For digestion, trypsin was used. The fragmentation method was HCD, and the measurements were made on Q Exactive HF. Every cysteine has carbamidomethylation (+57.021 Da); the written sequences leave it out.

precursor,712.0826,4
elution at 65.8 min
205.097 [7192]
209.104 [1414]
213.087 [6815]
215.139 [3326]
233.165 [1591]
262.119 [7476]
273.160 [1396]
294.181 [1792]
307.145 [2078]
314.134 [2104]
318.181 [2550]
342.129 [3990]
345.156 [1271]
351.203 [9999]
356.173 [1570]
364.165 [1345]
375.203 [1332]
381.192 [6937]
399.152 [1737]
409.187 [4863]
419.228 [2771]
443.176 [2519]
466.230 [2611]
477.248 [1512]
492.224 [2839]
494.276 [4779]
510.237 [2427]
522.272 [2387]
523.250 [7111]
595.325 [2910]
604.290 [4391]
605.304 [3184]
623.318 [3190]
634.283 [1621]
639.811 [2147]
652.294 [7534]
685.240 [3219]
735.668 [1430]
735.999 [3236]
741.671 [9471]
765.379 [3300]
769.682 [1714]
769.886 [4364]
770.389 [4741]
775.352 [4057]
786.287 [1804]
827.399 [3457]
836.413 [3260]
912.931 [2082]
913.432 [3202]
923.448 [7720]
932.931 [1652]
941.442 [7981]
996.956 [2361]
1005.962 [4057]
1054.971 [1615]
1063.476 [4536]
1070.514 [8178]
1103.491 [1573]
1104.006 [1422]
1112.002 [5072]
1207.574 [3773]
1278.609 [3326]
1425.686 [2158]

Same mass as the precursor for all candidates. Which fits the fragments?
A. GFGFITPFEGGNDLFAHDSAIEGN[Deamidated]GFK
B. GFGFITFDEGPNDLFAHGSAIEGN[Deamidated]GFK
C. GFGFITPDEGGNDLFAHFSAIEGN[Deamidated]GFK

C

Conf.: very high, 99%
Ions assigned: 294.181 y_2 +FK | 351.203 y_3 +G | 466.230 y_4 +N[Deamidated] | 523.250 y_5 +G | 652.294 y_6 +E | 765.379 y_7 +I | 836.413 y_8 +A | 923.448 y_9 +S | 1070.514 y_10 +F | 1207.574 y_11 +H | 604.290 y_11(2+) | 1278.609 y_12 +A | 639.811 y_12(2+) | 1425.686 y_13 +F | 769.886 y_14(2+) +L | 827.399 y_15(2+) +D | 912.931 y_17(2+) +GN | 941.442 y_18(2+) +G | 1005.962 y_19(2+) +E | 1063.476 y_20(2+) +D | 1112.002 y_21(2+) +P | 741.671 y_21(3+) | 775.352 y_22(3+) +T | 205.097 b_2 +GF | 262.119 b_3 +G | 409.187 b_4 +F | 522.272 b_5 +I | 623.318 b_6 +T | 634.283 y_6-18 | 932.931 y_18-17(2+) | 1054.971 y_20-17(2+) | 1103.491 y_21-17(2+) | 605.304 b_6-18 | 381.192 a_4 | 494.276 a_5 | 595.325 a_6 | 209.104 internal AH | 213.087 internal PD | 215.139 internal IT | 314.134 internal TPD | 318.181 internal GFI | 342.129 internal PDE | 356.173 internal FAH | 399.152 internal PDEG | 419.228 internal GFIT | 443.176 internal TPDE | 770.389 y_14(2+) M+1 | 913.432 y_17(2+) M+1